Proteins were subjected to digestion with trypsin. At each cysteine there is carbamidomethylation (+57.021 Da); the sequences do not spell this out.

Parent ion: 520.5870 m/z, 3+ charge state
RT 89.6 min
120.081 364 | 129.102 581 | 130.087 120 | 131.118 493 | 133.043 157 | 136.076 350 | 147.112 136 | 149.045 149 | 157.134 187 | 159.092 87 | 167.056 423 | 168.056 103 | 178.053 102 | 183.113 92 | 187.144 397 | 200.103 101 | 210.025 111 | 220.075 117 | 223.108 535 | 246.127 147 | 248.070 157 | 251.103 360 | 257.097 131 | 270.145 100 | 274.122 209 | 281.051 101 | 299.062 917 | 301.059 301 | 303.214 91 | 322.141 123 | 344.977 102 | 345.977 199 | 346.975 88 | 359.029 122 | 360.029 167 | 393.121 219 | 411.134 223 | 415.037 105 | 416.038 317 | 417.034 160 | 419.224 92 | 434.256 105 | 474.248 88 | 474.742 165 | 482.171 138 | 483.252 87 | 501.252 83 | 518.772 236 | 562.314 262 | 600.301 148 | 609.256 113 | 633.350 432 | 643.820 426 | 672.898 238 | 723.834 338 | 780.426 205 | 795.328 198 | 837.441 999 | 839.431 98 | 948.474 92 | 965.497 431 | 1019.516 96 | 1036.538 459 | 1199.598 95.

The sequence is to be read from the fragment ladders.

The neutral mass of the precursor (m/z 520.5870, 3+) is 1558.739 Da.

y ions: C-terminus first, starting mass water plus a proton (19.018):
y1 147.112: +128.094 = K
y2 303.214: +156.102 = R
y3 434.256: +131.042 = M
y4 562.314: +128.058 = Q
y5 633.350: +71.036 = A
y6 780.426: +147.076 = F
y7 837.441: +57.015 = G
y8 965.497: +128.056 = Q
y9 1036.538: +71.041 = A
y10 1199.598: +163.060 = Y
MH+ exceeds the last y ion by 360.15, corresponding to an unread stretch

Combined: <gap 360.15>YAQGFAQMRK. These steps give only the mass of each gap.

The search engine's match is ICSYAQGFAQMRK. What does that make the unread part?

IC(+57.02)S accounts for the 360.15 gap (calc. 360.147).
The peptide's calculated mass is 1558.738 Da.

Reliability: 0.99
Fragment annotation:
837.441  y_7
129.102  y_1-H2O
223.108  int(SY-CO)
1036.538  y_9
633.350  y_5
965.497  y_8
643.820  y_11++
120.081  immonium F
251.103  int(SY)
136.076  immonium Y
723.834  y_12++
562.314  y_4
518.772  y_9++
411.134  int(CSY)
393.121  int(CSY-H2O)
274.122  b_2
780.426  y_6
474.742  y_8-NH3++
133.043  immonium C(cam)
248.070  int(CS)
600.301  y_10++
246.127  a_2
482.171  int(CSYA)
147.112  y_1
322.141  int(SYA)
130.087  y_1-NH3
220.075  int(CS-CO)
434.256  y_3
200.103  int(AQ)
1019.516  y_9-NH3
1199.598  y_10
419.224  y_7++
948.474  y_8-NH3
303.214  y_2
483.252  y_8++